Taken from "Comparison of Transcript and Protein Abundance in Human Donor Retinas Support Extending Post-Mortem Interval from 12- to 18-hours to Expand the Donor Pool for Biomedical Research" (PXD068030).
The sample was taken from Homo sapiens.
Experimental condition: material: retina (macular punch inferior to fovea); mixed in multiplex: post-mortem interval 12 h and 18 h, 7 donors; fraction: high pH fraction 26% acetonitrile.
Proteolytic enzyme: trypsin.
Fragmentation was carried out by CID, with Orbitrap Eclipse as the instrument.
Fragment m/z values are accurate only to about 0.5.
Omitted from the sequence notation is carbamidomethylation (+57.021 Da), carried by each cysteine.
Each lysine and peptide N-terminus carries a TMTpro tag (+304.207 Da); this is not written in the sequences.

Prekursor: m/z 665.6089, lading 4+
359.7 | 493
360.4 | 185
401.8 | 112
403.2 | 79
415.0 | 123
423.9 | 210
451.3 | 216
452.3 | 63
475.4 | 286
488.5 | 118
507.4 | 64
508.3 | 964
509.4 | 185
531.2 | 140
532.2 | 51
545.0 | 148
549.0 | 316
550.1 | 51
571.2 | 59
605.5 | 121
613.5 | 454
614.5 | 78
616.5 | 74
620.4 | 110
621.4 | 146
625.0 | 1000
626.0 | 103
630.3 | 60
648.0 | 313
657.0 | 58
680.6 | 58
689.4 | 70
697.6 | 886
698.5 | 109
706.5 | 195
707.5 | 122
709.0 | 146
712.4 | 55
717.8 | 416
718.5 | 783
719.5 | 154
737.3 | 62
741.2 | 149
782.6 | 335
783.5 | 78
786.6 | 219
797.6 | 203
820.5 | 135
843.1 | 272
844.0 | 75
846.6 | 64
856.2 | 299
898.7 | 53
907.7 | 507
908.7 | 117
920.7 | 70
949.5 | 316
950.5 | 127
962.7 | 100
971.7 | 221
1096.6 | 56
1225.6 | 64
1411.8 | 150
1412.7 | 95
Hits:
  DSLSLEFESVCLEQPIGK, probability 0.99
Elemental formula: C105[13C]14H193N23[15N]4O38S | Calculated mass: 2658.4072 Da | Precursor mass error: -0.3 ppm | Intensity explained: 82% | From protein: Rhodopsin kinase GRK1 (GRK1, Q15835) | Organism: Homo sapiens | Measured neutral mass: 2658.406 Da
Fragment annotation: y4 2+ = 359.7 | y5 2+ = 423.9 | y1 = 451.3 | y1 13C = 452.3 | b6 2+ = 475.4 | y6 2+ = 488.5 | b2 = 507.4 | y2 = 508.3 | y2 13C = 509.4 | y7 2+ = 545.0 | b7 2+ = 549.0 | b8 2+ = 613.5 | b3 = 620.4 | y3 = 621.4 | y8 2+ = 625.0 | b9-H2O 2+ = 648.0 | b9 2+ = 657.0 | b4-H2O = 689.4 | b10-H2O 2+ = 697.6 | b10 2+ = 706.5 | y10-H2O 2+ = 709.0 | y10 2+ = 717.8 | y4 = 718.5 | y4 13C = 719.5 | y11 2+ = 782.6 | b11 2+ = 786.6 | b5 = 820.5 | b12 2+ = 843.1 | y5 = 846.6 | y12 2+ = 856.2 | b13 2+ = 907.7 | y13 2+ = 920.7 | b6 = 949.5 | b6 13C = 950.5 | b14-H2O 2+ = 962.7 | b14 2+ = 971.7 | b7 = 1096.6 | b8 = 1225.6 | b10 = 1411.8 | b10 13C = 1412.7